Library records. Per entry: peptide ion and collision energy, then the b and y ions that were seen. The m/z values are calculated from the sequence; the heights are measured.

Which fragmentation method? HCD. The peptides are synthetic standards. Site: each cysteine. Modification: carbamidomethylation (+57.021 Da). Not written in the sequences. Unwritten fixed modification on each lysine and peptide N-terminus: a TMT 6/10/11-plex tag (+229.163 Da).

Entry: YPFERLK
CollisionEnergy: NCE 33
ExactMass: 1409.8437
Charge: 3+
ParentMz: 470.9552
mz_values: [393.234, 376.276, 509.816, 323.234, 461.753, 489.360, 637.355]
intensity_values: [9999, 7997, 7997, 6000, 6000, 6000, 3999]
annotation: ["b1", "y1", "y6 2+", "y3 2+", "b5 2+", "y2", "b3"]

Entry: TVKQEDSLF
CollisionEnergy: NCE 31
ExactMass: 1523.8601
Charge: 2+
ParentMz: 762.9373
mz_values: [580.340, 623.856, 680.398, 522.826, 1095.588, 331.218, 458.305, 1194.657, 430.286, 787.544, 915.603, 1159.672, 166.086, 1246.704]
intensity_values: [9999, 5200, 4199, 1300, 700, 600, 500, 500, 400, 200, 200, 200, 100, 100]
annotation: ["b6 2+", "b7 2+", "b8 2+", "b5 2+", "y7", "b1", "b4 2+", "y8", "b2", "b3", "b4", "b6", "y1", "b7"]

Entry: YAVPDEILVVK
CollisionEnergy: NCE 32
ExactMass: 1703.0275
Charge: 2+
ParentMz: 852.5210
mz_values: [563.339, 1141.703, 464.271, 376.276, 475.344, 393.234, 574.413, 775.419, 929.623, 687.497, 1130.630, 1229.698, 904.461, 1017.545, 1311.808, 1240.771, 1328.766, 800.581, 1044.650]
intensity_values: [9999, 8100, 5297, 3000, 2400, 1899, 1700, 1600, 1500, 1200, 1100, 1100, 1000, 900, 900, 800, 700, 600, 300]
annotation: ["b3", "y8", "b2", "y1", "y2", "b1", "y3", "b5", "y6", "y4", "b8", "b9", "b6", "b7", "y10", "y9", "b10", "y5", "y7"]

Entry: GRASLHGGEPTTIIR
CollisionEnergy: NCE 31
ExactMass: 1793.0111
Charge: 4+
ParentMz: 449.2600
mz_values: [547.799, 175.119, 502.335, 483.278, 603.382, 322.521, 426.256, 284.506, 700.435, 303.514, 365.535, 288.203, 357.727, 397.886, 401.287, 454.767, 350.721, 596.325, 301.185]
intensity_values: [9999, 6401, 5297, 3899, 3401, 3300, 3300, 3000, 2900, 1999, 1999, 1899, 1899, 1899, 1899, 1600, 1200, 500, 300]
annotation: ["b9 2+", "y1", "y4", "b8 2+", "y5", "b8 3+", "b6 2+", "b6 3+", "y6", "b7 3+", "b9 3+", "y2", "b5 2+", "b10 3+", "y3", "b7 2+", "y6 2+", "b10 2+", "b4 2+"]

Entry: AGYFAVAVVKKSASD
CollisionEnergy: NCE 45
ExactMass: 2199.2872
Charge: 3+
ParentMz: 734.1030
mz_values: [739.398, 521.292, 668.361, 358.229, 838.466, 909.503, 301.207, 120.081, 1008.572, 736.404, 1093.662, 1107.640, 1192.730, 1362.836, 732.953, 646.403, 1291.799, 596.869, 681.922]
intensity_values: [9999, 7797, 7699, 5497, 5297, 4799, 4399, 3100, 2300, 2199, 1000, 1000, 800, 800, 700, 600, 600, 400, 300]
annotation: ["b5", "b3", "b4", "b2", "b6", "b7", "b1", "imm. F", "b8", "y5", "y6", "b9", "y7", "y9", "b10 2+", "y8 2+", "y8", "y7 2+", "y9 2+"]

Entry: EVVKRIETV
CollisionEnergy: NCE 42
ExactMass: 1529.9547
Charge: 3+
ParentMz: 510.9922
mz_values: [458.281, 457.807, 359.213, 219.134, 586.882, 118.086, 537.348, 557.350, 487.813, 617.362, 535.858, 656.921, 974.620, 1073.688, 1172.756]
intensity_values: [9999, 8857, 7001, 3999, 2571, 2285, 1999, 1999, 714, 714, 286, 143, 143, 143, 143]
annotation: ["b2", "b4 2+", "b1", "y2", "y8 2+", "y1", "y7 2+", "b3", "y6 2+", "y5", "b5 2+", "b7 2+", "y6", "y7", "y8"]

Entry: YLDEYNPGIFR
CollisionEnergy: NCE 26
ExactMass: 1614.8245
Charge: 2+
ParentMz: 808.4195
mz_values: [995.495, 621.345, 1027.493, 393.234, 1223.605, 1110.521, 750.387, 866.452, 175.119, 589.346, 506.318, 913.450, 1181.568, 1294.652, 1441.720, 322.187, 703.389, 435.271]
intensity_values: [9999, 9901, 6098, 4199, 3899, 3300, 3200, 3000, 2800, 2500, 2300, 1999, 1899, 1899, 1800, 800, 800, 200]
annotation: ["y8", "b3", "b6", "b1", "y10", "y9", "b4", "y7", "y1", "y5", "b2", "b5", "b8", "b9", "b10", "y2", "y6", "y3"]